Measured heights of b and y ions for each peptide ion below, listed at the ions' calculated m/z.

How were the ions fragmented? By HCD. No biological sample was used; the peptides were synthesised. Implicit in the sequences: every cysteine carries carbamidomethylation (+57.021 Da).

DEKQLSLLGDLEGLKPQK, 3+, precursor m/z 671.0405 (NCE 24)
372.224 33 y3
614.314 67 b5
699.404 67 y13++
755.946 67 y14++
799.467 33 y7
814.430 33 b7
819.975 100 y15++
1099.563 33 b10

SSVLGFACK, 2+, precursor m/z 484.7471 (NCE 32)
147.113 7 y1
175.071 19 b2
274.140 21 b3
307.143 40 y2
348.181 2 y6++
378.181 25 y3
387.224 2 b4
525.249 15 y4
582.270 100 y5
695.354 73 y6
794.423 19 y7
881.455 2 y8

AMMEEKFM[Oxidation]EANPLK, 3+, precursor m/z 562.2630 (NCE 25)
147.113 2 y1
203.085 18 b2
334.125 1 b3
357.250 4 y3
471.293 1 y4
542.330 2 y5
547.289 4 y9++
611.810 12 y10++
671.372 2 y6
676.332 26 y11++
741.852 100 y12++
807.372 5 y13++
818.408 1 y7
965.476 4 y8

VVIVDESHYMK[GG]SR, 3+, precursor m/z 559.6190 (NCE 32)
175.119 6 y1
199.144 42 b2
262.151 9 y2
312.228 6 b3
399.700 1 y5++
468.229 21 y6++
504.289 12 y3
511.745 18 y7++
576.267 15 y8++
633.780 67 y9++
635.329 32 y4
683.314 81 y10++
739.856 100 y11++
789.391 16 y12++
798.393 49 y5
935.452 21 y6
1022.484 18 y7
1151.526 8 y8
1266.553 22 y9
1365.622 4 y10

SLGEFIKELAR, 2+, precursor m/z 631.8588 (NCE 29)
175.119 14 y1
201.123 42 b2
258.145 11 b3
359.240 10 y3
387.187 13 b4
438.769 10 y7++
488.283 24 y4
503.290 8 y8++
531.801 100 y9++
588.343 29 y10++
616.378 55 y5
729.462 40 y6
876.530 49 y7
1062.594 62 y9

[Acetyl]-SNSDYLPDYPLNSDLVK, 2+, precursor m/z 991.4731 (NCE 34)
147.113 9 y1
244.093 12 b2
246.181 5 y2
331.125 23 b3
359.265 3 y3
446.152 100 b4
474.292 4 y4
561.324 8 y5
609.215 21 b5
630.827 3 y11++
675.367 10 y6
788.451 2 y7
885.504 33 y8
1048.567 14 y9
1163.594 3 y10
1260.647 51 y11
1373.731 5 y12

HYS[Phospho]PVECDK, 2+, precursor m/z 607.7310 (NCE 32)
147.113 22 y1
262.140 17 y2
301.130 100 b2
422.170 39 y3
468.128 11 b3
551.213 33 y4
650.281 7 y5
664.249 15 b5
747.334 89 y6
793.292 17 b6
914.333 15 y7
1068.349 9 b8
1077.396 11 y8

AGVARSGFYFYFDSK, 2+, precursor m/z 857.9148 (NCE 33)
147.113 26 y1
228.134 7 b3
234.145 100 y2
299.171 2 b4
349.172 36 y3
455.272 4 b5
496.240 34 y4
528.767 6 b10++
542.305 2 b6
599.326 3 b7
610.298 4 b11++
659.304 18 y5
744.351 1 y12++
746.394 17 b8
806.372 8 y6
822.396 3 y14++
909.458 41 b9
969.435 3 y7
1056.526 58 b10
1173.525 2 y9
1219.589 35 b11
1260.557 3 y10
1366.658 13 b12
1481.685 59 b13
1487.695 2 y12
1568.717 6 b14

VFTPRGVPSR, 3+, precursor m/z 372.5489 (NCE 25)
175.119 3 y1
247.144 5 b2
359.204 3 y3
384.727 12 y7++
435.251 72 y8++
508.785 100 y9++
515.294 2 y5

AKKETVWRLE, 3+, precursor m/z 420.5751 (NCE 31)
148.060 6 y1
200.139 4 b2
261.145 2 y2
279.666 2 b5++
302.166 3 y4++
328.234 1 b3
329.200 3 b6++
351.700 1 y5++
417.246 19 y3
457.277 4 b4
500.290 5 b8++
530.793 7 y8++
556.832 3 b9++
558.325 6 b5
594.840 9 y9++
603.325 100 y4
657.393 2 b6
702.393 9 y5
803.441 4 y6
932.484 4 y7

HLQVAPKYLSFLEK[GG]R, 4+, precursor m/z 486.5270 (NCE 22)
175.119 4 y1
209.132 1 y2++
239.642 1 b4++
251.150 4 b2
273.653 6 y3++
275.161 4 b5++
330.195 28 y4++
379.209 4 b3
403.730 7 y5++
417.257 28 y2
465.598 2 y10+++
466.603 3 b12+++
469.266 3 b8++
478.277 21 b4
489.277 4 y11+++
509.617 1 b13+++
525.808 6 b9++
546.299 100 y3
549.314 37 b5
569.324 34 b10++
585.319 1 y8++
590.330 5 b14+++
642.859 74 b11++
646.367 2 b6
659.383 36 y4
697.893 13 y10++
699.401 10 b12++
763.922 1 b13++
774.462 2 b7
806.452 3 y5